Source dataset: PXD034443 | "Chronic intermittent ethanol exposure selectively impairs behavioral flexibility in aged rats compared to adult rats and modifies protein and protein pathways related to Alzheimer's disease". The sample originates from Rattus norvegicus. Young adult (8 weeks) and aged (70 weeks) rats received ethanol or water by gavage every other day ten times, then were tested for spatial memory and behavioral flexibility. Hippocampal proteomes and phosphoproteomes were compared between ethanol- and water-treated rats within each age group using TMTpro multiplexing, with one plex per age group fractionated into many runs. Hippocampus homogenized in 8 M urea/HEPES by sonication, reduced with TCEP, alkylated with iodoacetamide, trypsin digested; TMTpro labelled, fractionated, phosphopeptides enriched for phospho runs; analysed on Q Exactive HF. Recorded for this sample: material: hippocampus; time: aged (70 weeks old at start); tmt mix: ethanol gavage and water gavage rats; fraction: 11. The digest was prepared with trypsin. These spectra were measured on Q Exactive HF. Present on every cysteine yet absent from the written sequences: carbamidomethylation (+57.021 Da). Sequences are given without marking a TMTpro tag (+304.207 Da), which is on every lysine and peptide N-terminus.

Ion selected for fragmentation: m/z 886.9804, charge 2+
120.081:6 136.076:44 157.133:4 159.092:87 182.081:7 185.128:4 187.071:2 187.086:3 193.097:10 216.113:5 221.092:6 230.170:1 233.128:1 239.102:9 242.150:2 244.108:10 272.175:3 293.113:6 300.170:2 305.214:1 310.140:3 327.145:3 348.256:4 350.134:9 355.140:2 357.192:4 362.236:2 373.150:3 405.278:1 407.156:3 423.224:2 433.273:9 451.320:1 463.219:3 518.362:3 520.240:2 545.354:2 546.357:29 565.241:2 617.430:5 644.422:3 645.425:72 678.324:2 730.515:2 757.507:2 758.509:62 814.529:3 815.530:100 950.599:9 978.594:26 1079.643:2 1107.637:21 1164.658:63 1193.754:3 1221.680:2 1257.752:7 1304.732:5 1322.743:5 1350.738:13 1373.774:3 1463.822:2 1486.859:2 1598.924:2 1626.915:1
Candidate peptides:
1. GALVLGYEGWLAGY (prob. 0.99)
Modifications: only the fixed ones; Calculated mass: 1771.9470 Da; Intensity explained: 90%; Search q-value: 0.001; From protein: Non-selective voltage-gated ion channel VDAC1 (Vdac1, Q9Z2L0); Observed mass: 1771.946 Da; Order taken from the database: none
Assigned peaks:
immonium Y: 136.08
AL-CO internal: 157.13
immonium W: 159.09
y1: 182.08
AL internal: 185.13
EG internal: 187.07
GW-CO internal: 216.11
y2-H2O: 221.09
y2: 239.10
LAG internal: 242.15
GW internal: 244.11
WL-CO internal: 272.18
YE internal: 293.11
WL internal: 300.17
intact tag: 305.21
y3: 310.14
GYE internal: 350.13
EGW-H2O internal: 355.14
GWL internal: 357.19
b1: 362.24
EGW internal: 373.15
a2: 405.28
GYEG internal: 407.16
y4: 423.22
b2: 433.27
LGYE internal: 463.22
a3: 518.36
b3: 546.36
a4: 617.43
b4: 645.43
a5: 730.52
b5: 758.51
b6: 815.53
a7: 950.60
b7: 978.59
a8: 1079.64
b8: 1107.64
b9: 1164.66
a10: 1322.74
b10: 1350.74
b11: 1463.82